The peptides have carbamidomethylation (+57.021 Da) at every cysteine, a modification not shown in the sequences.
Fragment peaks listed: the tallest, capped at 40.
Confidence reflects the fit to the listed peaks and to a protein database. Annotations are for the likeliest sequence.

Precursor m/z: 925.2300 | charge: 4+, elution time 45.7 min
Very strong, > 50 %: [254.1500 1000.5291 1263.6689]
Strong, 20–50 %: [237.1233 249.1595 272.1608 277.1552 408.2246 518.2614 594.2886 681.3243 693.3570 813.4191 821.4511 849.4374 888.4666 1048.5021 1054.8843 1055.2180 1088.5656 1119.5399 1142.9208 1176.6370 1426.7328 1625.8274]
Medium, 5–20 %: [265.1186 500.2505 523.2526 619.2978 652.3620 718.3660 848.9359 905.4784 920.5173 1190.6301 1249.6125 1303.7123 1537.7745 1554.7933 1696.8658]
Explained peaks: 237.1233 int. YT-CO, 254.1500 b3-H2O, 265.1186 int. YT, 272.1608 b3, 277.1552 y2-NH3, 408.2246 y3, 518.2614 b5-H2O, 523.2526 y4, 594.2886 y5, 681.3243 b6-H2O, 693.3570 y6, 813.4191 y15 2+, 821.4511 y7, 848.9359 y16 2+, 849.4374 y16 2+ 13C, 905.4784 y17 2+, 920.5173 y8, 1000.5291 y27 3+, 1054.8843 y28 3+, 1055.2180 y28 3+ 13C, 1088.5656 y29 3+, 1142.9208 y30 3+, 1176.6370 y11, 1263.6689 y12, 1426.7328 y13, 1537.7745 y14-NH3, 1554.7933 y14, 1625.8274 y15, 1696.8658 y16
Best match: GTLYTYPENFRAYKALIAAQYSGAQVKVADNFK
Est. probability: 0.99
Also possible: none found
Modifications: none
Elemental formula: C171H257N43O49
Error: -0.8 ppm
Residues whose order the peaks leave open: G1-L3, P7-L16, G23-Q25, N31-K33

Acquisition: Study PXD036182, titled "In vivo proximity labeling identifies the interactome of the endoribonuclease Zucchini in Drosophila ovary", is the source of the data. Sampled organism(s): Drosophila melanogaster. Ovaries lysed in SDS, acetone precipitated, urea denatured, reduced, alkylated, trypsin digested; biotinylated peptides enriched on streptavidin beads and eluted with acetonitrile/TFA; label-free LC-MS/MS on Orbitrap Eclipse. The sample: material: ovary; extract: streptavidin-enriched biotinylated peptides. The proteins underwent trypsin digestion. Acquisition: HCD on Orbitrap Eclipse.